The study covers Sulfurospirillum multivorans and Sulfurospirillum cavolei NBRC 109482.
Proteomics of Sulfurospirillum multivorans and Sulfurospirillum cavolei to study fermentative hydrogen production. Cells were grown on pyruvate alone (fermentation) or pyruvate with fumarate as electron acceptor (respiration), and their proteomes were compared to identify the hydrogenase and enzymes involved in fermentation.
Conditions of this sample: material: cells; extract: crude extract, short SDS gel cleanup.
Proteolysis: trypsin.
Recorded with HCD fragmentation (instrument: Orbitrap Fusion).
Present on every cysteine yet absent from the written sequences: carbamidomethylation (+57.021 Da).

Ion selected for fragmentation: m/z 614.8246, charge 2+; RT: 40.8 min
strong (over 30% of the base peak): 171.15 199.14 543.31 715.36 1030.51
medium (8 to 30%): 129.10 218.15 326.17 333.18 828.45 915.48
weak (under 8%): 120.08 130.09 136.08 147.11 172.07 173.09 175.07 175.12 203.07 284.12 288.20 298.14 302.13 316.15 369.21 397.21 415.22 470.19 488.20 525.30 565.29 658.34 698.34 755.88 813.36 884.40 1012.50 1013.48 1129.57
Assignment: VVN[+0.9840]SLGDPIDAK (firm)
Modifications: deamidation on N3
Elemental formula: C53H89N13O20
Monoisotopic mass: 1227.6347 Da
Mass error: -0.0 ppm
Explained intensity: 90%
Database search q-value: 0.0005
Protein match: ATP synthase subunit alpha (atpA, A0AA86AK57)
Precursor neutral mass: 1227.635 Da
Peaks accounted for:
147.11 → y1 +K
218.15 → y2 +A
333.18 → y3 +D
543.31 → y5 +PI
658.34 → y6 +D
715.36 → y7 +G
828.45 → y8 +L
915.48 → y9 +S
1030.51 → y10 +N[+0.9840]
1129.57 → y11 +V
565.29 → y11(2+)
199.14 → b2 +VV
129.10 → y1-H2O
130.09 → y1-NH3
316.15 → y3-NH3
525.30 → y5-H2O
698.34 → y7-NH3
1012.50 → y10-H2O
1013.48 → y10-NH3
171.15 → a2
175.07 → int(N[+0.9840]S-CO)
203.07 → int(N[+0.9840]S)
284.12 → int(VN[+0.9840]S-H2O)
302.13 → int(VN[+0.9840]S)
326.17 → int(DPI)
397.21 → int(PIDA)
415.22 → int(VN[+0.9840]SL)